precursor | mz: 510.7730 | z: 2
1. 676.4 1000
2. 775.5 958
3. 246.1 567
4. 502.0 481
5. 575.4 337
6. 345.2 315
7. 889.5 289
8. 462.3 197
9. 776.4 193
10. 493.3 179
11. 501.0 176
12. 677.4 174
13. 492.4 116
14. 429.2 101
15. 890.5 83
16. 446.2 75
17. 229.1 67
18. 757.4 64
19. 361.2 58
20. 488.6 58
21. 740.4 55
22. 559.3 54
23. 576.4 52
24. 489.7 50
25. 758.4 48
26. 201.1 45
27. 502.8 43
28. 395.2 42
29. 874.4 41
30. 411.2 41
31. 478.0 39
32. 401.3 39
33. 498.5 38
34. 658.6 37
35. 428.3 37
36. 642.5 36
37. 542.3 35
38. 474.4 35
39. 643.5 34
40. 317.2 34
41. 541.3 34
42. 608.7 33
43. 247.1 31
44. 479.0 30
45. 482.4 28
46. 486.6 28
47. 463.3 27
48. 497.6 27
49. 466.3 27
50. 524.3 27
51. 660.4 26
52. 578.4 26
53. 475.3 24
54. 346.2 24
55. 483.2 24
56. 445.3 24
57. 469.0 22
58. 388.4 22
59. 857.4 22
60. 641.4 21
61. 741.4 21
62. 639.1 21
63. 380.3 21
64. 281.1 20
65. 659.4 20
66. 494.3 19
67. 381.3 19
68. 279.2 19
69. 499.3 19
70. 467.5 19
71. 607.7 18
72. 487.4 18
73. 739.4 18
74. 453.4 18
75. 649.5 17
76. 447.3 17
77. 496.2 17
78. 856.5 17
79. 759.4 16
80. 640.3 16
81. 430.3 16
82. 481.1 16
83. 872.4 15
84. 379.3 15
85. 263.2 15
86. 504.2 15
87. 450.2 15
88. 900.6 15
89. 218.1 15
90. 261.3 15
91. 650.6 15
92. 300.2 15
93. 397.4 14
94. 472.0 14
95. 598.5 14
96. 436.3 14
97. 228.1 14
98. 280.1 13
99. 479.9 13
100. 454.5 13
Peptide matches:
1. MNVTLTDVK [0.99]
Error: -0.7 ppm
Cleavages seen: 7 of 8
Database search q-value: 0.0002
Protein: L-threonine dehydratase catabolic TdcB (tdcB, Q182J9)
Organism: Clostridioides difficile
Neutral mass: 1019.531 Da
Residues whose order the peaks leave open: D7-V8
Peaks accounted for:
229.1 b2-NH3
246.1 b2
317.2 a3
345.2 b3
361.2 y3
428.3 b4-H2O
429.2 b4-NH3
430.3 b4-NH3+i
446.2 b4
447.3 b4+i
462.3 y4
463.3 y4+i
502.0 prec-H2O^2
541.3 b5-H2O
542.3 b5-NH3
559.3 b5
575.4 y5
576.4 y5+i
660.4 b6
676.4 y6
677.4 y6+i
775.5 y7
776.4 y7+i
857.4 b8-NH3
874.4 b8
889.5 y8
890.5 y8+i

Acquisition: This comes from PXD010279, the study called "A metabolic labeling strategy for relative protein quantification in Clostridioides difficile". Source organism: Clostridioides difficile 630. Conditions of this sample: strain: 630Δerm; material: cells; extract: cytosolic protein fraction; medium: brain heart infusion (BHI) complex medium; time: late exponential phase; internal standard: 15N-labelled cells grown on 15N-CDCM. Enzymatic digestion was performed using trypsin. Peptides were fragmented with CID and the spectra were recorded on LTQ Orbitrap Velos. Fragment masses are of low resolution, good to about 0.5 m/z.